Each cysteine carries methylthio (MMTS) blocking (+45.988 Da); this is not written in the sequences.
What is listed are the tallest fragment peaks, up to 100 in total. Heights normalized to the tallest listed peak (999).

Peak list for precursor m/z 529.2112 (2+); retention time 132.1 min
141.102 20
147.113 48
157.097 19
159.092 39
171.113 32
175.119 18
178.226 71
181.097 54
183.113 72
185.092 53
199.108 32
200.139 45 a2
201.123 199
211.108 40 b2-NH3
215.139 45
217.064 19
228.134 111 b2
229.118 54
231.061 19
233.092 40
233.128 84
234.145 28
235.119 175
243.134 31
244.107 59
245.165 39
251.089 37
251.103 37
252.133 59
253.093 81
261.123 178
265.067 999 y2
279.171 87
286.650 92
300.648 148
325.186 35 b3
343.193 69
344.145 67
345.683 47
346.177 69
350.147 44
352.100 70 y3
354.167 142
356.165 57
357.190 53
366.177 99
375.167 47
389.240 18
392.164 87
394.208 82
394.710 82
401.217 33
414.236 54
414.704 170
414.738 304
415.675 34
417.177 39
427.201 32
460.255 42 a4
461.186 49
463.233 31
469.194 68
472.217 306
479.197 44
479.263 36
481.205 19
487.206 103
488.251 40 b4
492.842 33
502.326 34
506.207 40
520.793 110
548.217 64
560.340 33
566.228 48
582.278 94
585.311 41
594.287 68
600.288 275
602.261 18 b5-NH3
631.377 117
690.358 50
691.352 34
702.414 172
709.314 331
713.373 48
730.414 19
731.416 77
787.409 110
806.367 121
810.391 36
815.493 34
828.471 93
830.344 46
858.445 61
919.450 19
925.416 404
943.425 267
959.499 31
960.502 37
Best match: INPYMSSPC
Confidence in the match: near certain
PTMs: only the fixed ones; Formula: C44H68N10O14S3; Theoretical neutral mass: 1056.4079 Da; Matched intensity: 16%; Cleavages seen: 5 of 8; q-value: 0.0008

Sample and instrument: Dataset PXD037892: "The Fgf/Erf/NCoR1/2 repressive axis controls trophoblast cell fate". Organism of origin: Mus musculus. Experimental condition: strain: TSGFP trophoblast stem cell line; material: trophoblast stem cells; genotype: Tbl1x-3xFlag overexpression; treatment: PD0325901; dose: 3 µM; extract: anti-FLAG co-immunoprecipitation of nuclear extract, on-bead digest; method: Orbitrap Fusion Lumos. enzyme=trypsin. The technique used to fragment the peptides was HCD.